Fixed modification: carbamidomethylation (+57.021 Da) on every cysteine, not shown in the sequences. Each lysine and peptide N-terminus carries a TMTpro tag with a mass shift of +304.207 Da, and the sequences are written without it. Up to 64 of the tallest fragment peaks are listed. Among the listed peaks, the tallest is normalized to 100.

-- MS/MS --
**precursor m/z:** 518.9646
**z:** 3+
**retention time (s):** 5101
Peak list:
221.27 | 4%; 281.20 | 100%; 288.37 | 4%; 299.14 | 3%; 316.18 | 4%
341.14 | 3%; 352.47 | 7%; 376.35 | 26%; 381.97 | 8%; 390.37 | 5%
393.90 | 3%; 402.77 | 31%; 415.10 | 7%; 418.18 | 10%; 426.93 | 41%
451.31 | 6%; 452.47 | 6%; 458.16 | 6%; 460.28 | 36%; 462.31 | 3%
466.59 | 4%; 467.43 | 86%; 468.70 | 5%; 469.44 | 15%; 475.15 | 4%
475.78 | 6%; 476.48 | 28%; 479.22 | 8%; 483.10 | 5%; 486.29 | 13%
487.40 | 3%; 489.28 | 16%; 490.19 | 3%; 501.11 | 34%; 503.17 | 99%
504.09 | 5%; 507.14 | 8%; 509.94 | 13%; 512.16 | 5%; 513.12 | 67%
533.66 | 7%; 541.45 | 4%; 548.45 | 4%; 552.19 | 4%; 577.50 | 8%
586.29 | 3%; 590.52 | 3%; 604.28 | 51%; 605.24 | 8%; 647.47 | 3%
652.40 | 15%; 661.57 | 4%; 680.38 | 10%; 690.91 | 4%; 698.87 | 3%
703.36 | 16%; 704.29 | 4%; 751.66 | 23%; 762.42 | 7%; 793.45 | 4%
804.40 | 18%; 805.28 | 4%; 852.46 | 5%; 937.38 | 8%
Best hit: LSFVTVDSNLR
P(correct): 99%
Not ruled out: none
Error: -1.2 ppm | Bond coverage: 7 of 10 | Organism: Bos taurus | Observed mass: 1553.872 Da | Order taken from the database: L1-F3, N9-L10
Assignments:
- 376.35: b4++
- 390.37: a1
- 402.77: y7++
- 426.93: b5++
- 467.43: b6-H2O++
- 476.48: b6++
- 489.28: y4
- 490.19: y4 13C
- 513.12: p-H2O+++
- 577.50: b8++
- 586.29: y5-H2O
- 604.28: y5
- 605.24: y5 13C
- 652.40: b3
- 690.91: b10++
- 703.36: y6
- 704.29: y6 13C
- 804.40: y7
- 805.28: y7 13C
- 852.46: b5

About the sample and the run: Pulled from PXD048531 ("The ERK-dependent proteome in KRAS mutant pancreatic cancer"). The sample was taken from Homo sapiens. Conditions of this sample: material: cultured cells; health: pancreatic ductal adenocarcinoma (KRAS mutant); extract: total peptides (global proteome); multiplexed conditions: SCH772984 1 uM vs vehicle (DMSO), 1 h and 24 h; fraction: 15. Enzyme used for proteolysis: trypsin. Tandem mass spectra were obtained on Orbitrap Fusion Lumos by means of CID fragmentation. Fragments were measured at unit resolution, so match them within 0.5 m/z.